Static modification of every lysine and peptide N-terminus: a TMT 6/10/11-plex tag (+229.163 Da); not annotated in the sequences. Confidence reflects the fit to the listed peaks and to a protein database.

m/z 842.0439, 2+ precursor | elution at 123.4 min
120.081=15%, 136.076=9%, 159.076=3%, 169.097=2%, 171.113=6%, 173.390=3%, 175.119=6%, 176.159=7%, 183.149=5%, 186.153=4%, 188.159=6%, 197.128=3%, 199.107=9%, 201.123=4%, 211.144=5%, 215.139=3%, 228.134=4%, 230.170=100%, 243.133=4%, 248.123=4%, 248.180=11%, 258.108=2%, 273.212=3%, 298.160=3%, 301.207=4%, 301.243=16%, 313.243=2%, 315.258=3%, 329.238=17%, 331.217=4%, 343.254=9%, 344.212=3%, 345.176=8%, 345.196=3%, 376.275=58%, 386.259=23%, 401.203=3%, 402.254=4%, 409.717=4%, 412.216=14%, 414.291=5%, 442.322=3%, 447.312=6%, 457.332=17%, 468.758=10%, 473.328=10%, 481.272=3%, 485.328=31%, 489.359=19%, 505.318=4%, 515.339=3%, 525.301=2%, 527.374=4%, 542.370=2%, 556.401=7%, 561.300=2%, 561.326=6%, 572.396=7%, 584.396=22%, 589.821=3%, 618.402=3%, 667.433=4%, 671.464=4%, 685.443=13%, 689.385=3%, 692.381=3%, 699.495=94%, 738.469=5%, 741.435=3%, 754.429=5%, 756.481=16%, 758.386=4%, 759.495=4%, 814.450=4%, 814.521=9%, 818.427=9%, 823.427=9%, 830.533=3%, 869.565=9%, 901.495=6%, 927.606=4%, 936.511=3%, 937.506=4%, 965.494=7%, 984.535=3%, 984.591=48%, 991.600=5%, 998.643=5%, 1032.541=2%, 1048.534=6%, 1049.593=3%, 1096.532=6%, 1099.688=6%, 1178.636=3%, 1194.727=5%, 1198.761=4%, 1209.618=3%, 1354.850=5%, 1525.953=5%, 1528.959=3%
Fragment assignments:
| m/z | ion |
|---|---|
| 376.275 | y1 +K |
| 489.359 | y2 +I |
| 699.495 | y4 +PL |
| 814.521 | y5 +D |
| 927.606 | y6 +L |
| 998.643 | y7 +A |
| 1099.688 | y8 +T |
| 1198.761 | y9 +V |
| 1354.850 | y11 +GV |
| 329.238 | b1 +V |
| 386.259 | b2 +G |
| 485.328 | b3 +V |
| 584.396 | b4 +V |
| 685.443 | b5 +T |
| 756.481 | b6 +A |
| 869.565 | b7 +L |
| 984.591 | b8 +D |
| 1194.727 | b10 +PL |
| 667.433 | b5-H2O |
| 738.469 | b6-H2O |
| 301.243 | a1 |
| 457.332 | a3 |
| 556.401 | a4 |
| 183.149 | PL-CO internal |
| 201.123 | VT internal |
| 211.144 | PL internal |
| 401.203 | TALD internal |
| 230.170 | intact tag |
Call: VGVVTALDPLIK
ID confidence: 99%
Molecular formula: C73[13C]8H141N15[15N]2O20
Precursor error: -0.9 ppm
Intensity explained: 61%
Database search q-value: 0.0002
Observed mass: 1682.073 Da

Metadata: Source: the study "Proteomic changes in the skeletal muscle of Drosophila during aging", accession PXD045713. The sample was sourced from Drosophila melanogaster. Sample details: run type: fraction series; strain: w1118; material: thorax (skeletal muscle), male; mixed conditions: age 1 week and 8 weeks; fraction: 8. The peptides come from proteins digested with trypsin. For these measurements the instrument was Orbitrap Fusion and fragmentation was done by HCD.